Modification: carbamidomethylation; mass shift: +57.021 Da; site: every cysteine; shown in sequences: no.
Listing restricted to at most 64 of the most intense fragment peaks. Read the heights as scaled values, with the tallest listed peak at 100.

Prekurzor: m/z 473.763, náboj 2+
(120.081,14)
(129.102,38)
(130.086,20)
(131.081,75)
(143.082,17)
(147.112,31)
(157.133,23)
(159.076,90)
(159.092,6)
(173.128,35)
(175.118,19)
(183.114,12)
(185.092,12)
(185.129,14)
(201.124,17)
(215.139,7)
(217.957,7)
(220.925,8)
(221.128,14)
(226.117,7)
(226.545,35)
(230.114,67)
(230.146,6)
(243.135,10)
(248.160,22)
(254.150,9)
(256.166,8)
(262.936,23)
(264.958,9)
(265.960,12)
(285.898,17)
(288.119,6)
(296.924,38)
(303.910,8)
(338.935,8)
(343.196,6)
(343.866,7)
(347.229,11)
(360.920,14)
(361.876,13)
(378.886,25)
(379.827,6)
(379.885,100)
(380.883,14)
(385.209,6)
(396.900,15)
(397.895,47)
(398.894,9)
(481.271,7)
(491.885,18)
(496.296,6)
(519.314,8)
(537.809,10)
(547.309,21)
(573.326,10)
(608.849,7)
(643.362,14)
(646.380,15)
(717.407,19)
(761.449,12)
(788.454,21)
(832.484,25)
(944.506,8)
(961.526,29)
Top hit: not identified

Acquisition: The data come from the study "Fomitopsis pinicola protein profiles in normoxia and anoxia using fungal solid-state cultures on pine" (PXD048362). In terms of species, the sample is from Fomitopsis pinicola. Proteolysis: trypsin. Data were collected on Orbitrap Exploris 480.